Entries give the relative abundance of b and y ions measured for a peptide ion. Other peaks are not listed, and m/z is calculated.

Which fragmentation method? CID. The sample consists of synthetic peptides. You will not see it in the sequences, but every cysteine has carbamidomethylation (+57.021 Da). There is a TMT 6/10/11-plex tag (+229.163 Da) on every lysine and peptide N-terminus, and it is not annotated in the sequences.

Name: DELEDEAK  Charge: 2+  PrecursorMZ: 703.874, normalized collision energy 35
345.197 ... 23 [b1]
346.195 ... 3 [y4++]
376.276 ... 16 [y1]
447.313 ... 34 [y2]
467.258 ... 2 [y6++]
474.240 ... 33 [b2]
576.355 ... 74 [y3]
587.324 ... 44 [b3]
691.382 ... 35 [y4]
716.366 ... 20 [b4]
820.425 ... 17 [y5]
831.393 ... 100 [b5]
933.509 ... 32 [y6]
960.436 ... 34 [b6]
1031.473 ... 13 [b7]
1062.552 ... 18 [y7]

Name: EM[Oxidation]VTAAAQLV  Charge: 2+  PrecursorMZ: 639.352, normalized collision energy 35
231.170 ... 20 [y2]
359.213 ... 20 [b1]
430.266 ... 20 [y4]
501.303 ... 20 [y5]
572.340 ... 60 [y6]
605.317 ... 40 [b3]
706.364 ... 20 [b4]
777.401 ... 60 [b5]
848.439 ... 100 [b6]
919.476 ... 80 [b7]
1047.534 ... 100 [b8]

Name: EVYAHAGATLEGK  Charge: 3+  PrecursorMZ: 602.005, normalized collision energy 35
359.213 ... 1 [b1]
376.276 ... 10 [y1]
415.224 ... 45 [b5++]
433.297 ... 76 [y2]
450.742 ... 45 [b6++]
458.281 ... 2 [b2]
479.253 ... 70 [b7++]
488.287 ... 5 [y8++]
514.772 ... 82 [b8++]
556.817 ... 74 [y9++]
562.340 ... 93 [y3]
565.296 ... 29 [b9++]
621.345 ... 17 [b3]
675.424 ... 44 [y4]
686.359 ... 100 [b11++]
692.382 ... 36 [b4]
714.870 ... 13 [b12++]
723.401 ... 1 [y12++]
776.472 ... 35 [y5]
829.441 ... 25 [b5]
847.509 ... 8 [y6]
900.478 ... 3 [b6]
904.530 ... 24 [y7]
957.499 ... 3 [b7]
975.567 ... 10 [y8]

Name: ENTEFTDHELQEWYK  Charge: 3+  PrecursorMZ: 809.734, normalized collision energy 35
376.276 ... 17 [y1]
539.339 ... 39 [y2]
602.278 ... 22 [b8++]
666.799 ... 100 [b9++]
681.356 ... 11 [y8++]
703.346 ... 11 [b4]
723.341 ... 50 [b10++]
725.418 ... 44 [y3]
787.370 ... 67 [b11++]
789.393 ... 17 [y10++]
850.414 ... 6 [b5]
851.892 ... 56 [b12++]
854.461 ... 33 [y4]
944.931 ... 22 [b13++]
951.462 ... 6 [b6]
982.520 ... 28 [y5]
1026.463 ... 17 [b14++]
1066.489 ... 28 [b7]
1095.604 ... 22 [y6]